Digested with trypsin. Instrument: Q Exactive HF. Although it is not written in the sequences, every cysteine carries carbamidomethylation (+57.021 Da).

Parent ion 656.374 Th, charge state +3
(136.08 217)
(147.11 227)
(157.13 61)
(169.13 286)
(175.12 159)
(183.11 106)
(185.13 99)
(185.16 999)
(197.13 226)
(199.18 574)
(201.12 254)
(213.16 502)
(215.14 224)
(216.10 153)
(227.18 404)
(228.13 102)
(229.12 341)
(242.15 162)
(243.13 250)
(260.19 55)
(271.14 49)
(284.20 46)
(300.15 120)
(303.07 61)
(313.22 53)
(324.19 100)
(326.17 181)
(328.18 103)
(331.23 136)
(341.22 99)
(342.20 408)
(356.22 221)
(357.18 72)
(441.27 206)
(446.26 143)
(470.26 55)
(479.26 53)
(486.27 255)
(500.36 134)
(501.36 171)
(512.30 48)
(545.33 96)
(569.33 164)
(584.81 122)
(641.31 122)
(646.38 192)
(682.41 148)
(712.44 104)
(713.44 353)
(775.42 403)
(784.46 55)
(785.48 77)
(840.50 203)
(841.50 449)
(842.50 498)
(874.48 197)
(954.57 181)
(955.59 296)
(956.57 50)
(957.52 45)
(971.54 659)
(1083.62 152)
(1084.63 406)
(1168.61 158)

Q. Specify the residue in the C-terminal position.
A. Lysine, written K.

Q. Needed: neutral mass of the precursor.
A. Computed: 1966.100 Da. Method: (m/z − 1.00728) × 3.

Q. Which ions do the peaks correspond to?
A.
mz,ion
147.11,y1 +K
260.19,y2 +I
331.23,y3 +A
446.26,y4 +D
545.33,y5 +V
646.38,y6 +T
775.42,y7 +E
874.48,y8 +V
971.54,y9 +P
486.27,y9²⁺
213.16,b2 +LV
342.20,b3 +E
441.27,b4 +V
682.41,b7 +IAG
313.22,y3-H2O
1168.61,y11-H2O
584.81,y11-H2O²⁺
324.19,b3-H2O
185.16,a2
228.13,int(AGV)
242.15,int(IAG)
271.14,int(GVN)
284.20,int(VIA)
300.15,int(DAI)
326.17,int(PVE)
328.18,int(VEV)
341.22,int(VIAG)
641.31,int(PVETVD)

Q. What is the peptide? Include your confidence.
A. LVEVIAGVNTPVETVDAIK, probability 0.99

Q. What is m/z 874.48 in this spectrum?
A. That's y8 at m/z 874.48, in other words the last 8 residues (VETVDAIK), charge 1+.

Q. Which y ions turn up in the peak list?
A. y1, y2, y3, y4, y5, y6, y7, y8 and y9.